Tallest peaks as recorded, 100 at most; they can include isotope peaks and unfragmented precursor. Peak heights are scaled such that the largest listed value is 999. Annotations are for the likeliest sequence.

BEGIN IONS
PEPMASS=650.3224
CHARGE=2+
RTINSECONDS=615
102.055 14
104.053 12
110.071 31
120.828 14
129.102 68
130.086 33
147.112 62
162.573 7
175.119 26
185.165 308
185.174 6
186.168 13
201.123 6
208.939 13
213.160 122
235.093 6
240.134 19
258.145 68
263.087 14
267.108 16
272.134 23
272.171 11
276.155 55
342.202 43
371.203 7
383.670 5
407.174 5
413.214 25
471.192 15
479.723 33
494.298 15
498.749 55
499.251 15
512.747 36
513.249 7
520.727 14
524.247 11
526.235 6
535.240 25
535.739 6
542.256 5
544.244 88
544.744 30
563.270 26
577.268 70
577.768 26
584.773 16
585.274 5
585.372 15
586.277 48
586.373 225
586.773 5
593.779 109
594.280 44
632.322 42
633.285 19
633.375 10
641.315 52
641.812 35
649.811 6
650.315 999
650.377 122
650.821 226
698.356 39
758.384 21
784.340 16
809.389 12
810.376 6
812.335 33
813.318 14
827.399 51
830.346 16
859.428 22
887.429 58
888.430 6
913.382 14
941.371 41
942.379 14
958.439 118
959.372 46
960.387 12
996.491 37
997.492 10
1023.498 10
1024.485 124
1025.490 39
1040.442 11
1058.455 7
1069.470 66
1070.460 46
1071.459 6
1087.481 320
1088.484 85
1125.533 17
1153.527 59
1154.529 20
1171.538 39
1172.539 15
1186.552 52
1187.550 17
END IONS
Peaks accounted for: {"147.112": "y1 +K", "276.155": "y2 +E", "413.214": "y3 +H", "542.256": "y4 +E", "698.356": "y5 +R", "827.399": "y6 +E", "958.439": "y7 +M", "479.723": "y7++", "1087.481": "y8 +E", "544.244": "y8++", "1186.552": "y9 +V", "593.779": "y9++", "213.160": "b2 +LV", "342.202": "b3 +E", "758.384": "b6 +MER", "887.429": "b7 +E", "1024.485": "b8 +H", "512.747": "b8++", "1153.527": "b9 +E", "577.268": "b9++", "129.102": "y1-H2O", "130.086": "y1-NH3", "258.145": "y2-H2O", "524.247": "y4-H2O", "809.389": "y6-H2O", "810.376": "y6-NH3", "1069.470": "y8-H2O", "1070.460": "y8-NH3", "535.240": "y8-H2O++", "584.773": "y9-H2O++", "185.165": "a2", "859.428": "a7", "996.491": "a8", "1125.533": "a9", "641.315": "parent-H2O++", "267.108": "internal-EH", "102.055": "Imm-E", "104.053": "Imm-M", "110.071": "Imm-H", "186.168": "a2 isotope", "513.249": "b8++ isotope", "535.739": "y8-H2O++ isotope", "544.744": "y8++ isotope", "577.768": "b9++ isotope", "585.274": "y9-H2O++ isotope", "594.280": "y9++ isotope", "641.812": "parent-H2O++ isotope", "888.430": "b7 isotope", "997.492": "a8 isotope", "1025.490": "b8 isotope", "1071.459": "y8-NH3 isotope", "1088.484": "y8 isotope", "1154.529": "b9 isotope", "1187.550": "y9 isotope"}
Candidate peptides: {"LVEMEREHEK": "almost certain"}
Mods: none
Intensity explained: 54%
Bonds covered: 9 of 9
Protein: Uveal autoantigen with coiled-coil domains and ankyrin repeats (UACA, Q9BZF9)
Taxon: Homo sapiens

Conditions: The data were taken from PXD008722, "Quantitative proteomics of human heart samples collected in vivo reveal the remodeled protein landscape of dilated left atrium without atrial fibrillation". Sample organism: Homo sapiens. Recorded for this sample: material: right atrium biopsy; clinical group: mitral valve regurgitation; fraction: 11. Protease: trypsin. Data were collected with HCD fragmentation on Q Exactive.